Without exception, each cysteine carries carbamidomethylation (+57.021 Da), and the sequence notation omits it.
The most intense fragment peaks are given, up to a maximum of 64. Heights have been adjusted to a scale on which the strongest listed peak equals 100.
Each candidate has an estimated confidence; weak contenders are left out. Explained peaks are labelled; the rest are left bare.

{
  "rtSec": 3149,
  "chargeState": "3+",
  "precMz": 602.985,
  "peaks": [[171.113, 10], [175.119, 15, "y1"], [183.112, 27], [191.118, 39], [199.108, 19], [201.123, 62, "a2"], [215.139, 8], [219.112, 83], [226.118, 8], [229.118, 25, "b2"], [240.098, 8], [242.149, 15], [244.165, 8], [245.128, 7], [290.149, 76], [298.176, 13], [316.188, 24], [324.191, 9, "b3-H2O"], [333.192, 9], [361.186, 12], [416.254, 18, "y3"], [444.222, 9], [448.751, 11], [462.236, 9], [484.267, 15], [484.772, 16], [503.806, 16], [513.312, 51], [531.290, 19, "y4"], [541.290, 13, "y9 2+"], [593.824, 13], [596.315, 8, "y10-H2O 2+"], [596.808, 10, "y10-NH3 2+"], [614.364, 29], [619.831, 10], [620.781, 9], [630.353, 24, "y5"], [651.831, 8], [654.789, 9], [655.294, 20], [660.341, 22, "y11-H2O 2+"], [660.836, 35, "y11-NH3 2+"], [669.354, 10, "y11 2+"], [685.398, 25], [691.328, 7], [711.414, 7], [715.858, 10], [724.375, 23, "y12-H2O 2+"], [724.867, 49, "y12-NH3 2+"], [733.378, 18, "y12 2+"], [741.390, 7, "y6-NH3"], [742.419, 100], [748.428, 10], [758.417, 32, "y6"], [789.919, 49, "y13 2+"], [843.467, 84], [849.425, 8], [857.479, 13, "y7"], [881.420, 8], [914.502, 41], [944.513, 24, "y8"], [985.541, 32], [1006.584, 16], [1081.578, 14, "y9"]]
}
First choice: EVLQQQHSVQVDQLR
Probability: 0.99
Theoretical neutral mass: 1805.9384 Da | Matched intensity: 35% | Precursor neutral mass: 1805.933 Da | Order not fixed by the main ion series: E1-V2, Q13-L14
Probable second peptide in the scan: FAAATGATPIAGR, 2+, precursor 602.33. Ions: 219.11 b2 | 290.15 b3 | 361.19 b4 | 462.24 b5 | 513.31 y5 | 614.36 y6 | 685.40 y7 | 742.42 y8 | 843.47 y9 | 914.50 y10 | 985.54 y11

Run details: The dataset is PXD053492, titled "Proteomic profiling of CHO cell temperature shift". Species: Cricetulus griseus. Experimental condition: strain: CHO-K1 (monoclonal antibody producing); material: cells; medium: SFM-II; treatment: 37 °C (no shift). For digestion, trypsin was used. These are HCD spectra acquired on Orbitrap Eclipse.